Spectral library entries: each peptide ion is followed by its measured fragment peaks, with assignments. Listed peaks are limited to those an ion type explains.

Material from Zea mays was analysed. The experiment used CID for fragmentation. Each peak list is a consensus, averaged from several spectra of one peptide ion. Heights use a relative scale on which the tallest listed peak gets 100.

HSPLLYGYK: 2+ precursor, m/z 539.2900
225.093=21 [b2]
310.176=9 [y2]
367.190=9 [y3]
384.148=3 [internal YGY]
417.209=4 [b4-18]
435.227=9 [b4]
447.250=6 [internal LLYG]
520.317=7 [a5]
530.279=47 [precursor-18^2]
544.299=13 [internal PLLYG]
548.307=21 [b5]
643.334=23 [y5]
707.370=6 [internal PLLYGY]
711.383=6 [b6]
750.389=11 [b7-18]
756.414=11 [y6]
768.389=19 [b7]
853.471=100 [y7]
940.503=49 [y8]
Posterior probability: 99%

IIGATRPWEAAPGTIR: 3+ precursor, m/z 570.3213
199.177=3 [a2]
227.170=1 [b2]
386.208=2 [internal GATR]
446.265=1 [y4]
526.289=2 [y5-17]
543.316=8 [y5]
549.283=1 [y10^2]
614.352=2 [y6]
677.854=4 [y12^2]
685.388=4 [y7]
713.372=5 [y13^2]
732.879=2 [y14-18^2]
733.377=2 [y14-18^2 M+1]
741.883=100 [y14^2]
798.424=26 [y15^2]
814.429=2 [y8]
1097.558=4 [y10]
Posterior probability: 99%

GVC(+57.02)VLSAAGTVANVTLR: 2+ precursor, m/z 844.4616
299.113=9 [b3-18]
317.122=26 [b3]
388.200=9 [a4]
389.247=12 [y3]
416.189=47 [b4]
501.281=13 [y10^2]
602.355=17 [y5]
616.302=15 [b6]
636.870=8 [y13^2]
659.338=23 [a7]
669.336=14 [b7-18]
673.388=14 [y6]
687.339=14 [b7]
757.904=7 [y15-17^2]
758.388=14 [b8]
815.393=8 [b9]
835.945=8 [precursor-17^2]
855.491=14 [y8-18]
873.503=34 [y8]
874.496=14 [y8 M+1]
912.514=10 [y9-18]
913.496=13 [y9-17]
930.524=100 [y9]
997.489=6 [b11-18]
1001.567=56 [y10]
1015.498=7 [b11]
1054.600=7 [y11-18]
1072.600=43 [y11]
1159.637=52 [y12]
1272.715=15 [y13]
Posterior probability: 99%

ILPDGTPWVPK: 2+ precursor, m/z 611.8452
244.161=17 [y2]
442.199=3 [internal GTPW]
489.743=12 [y9-18^2]
498.753=100 [y9^2]
555.297=4 [y10^2]
626.356=15 [y5]
654.272=13 [internal PDGTPW]
727.402=4 [y6]
784.422=23 [y7]
899.445=31 [y8]
979.506=3 [b9]
996.499=63 [y9]
Posterior probability: 99%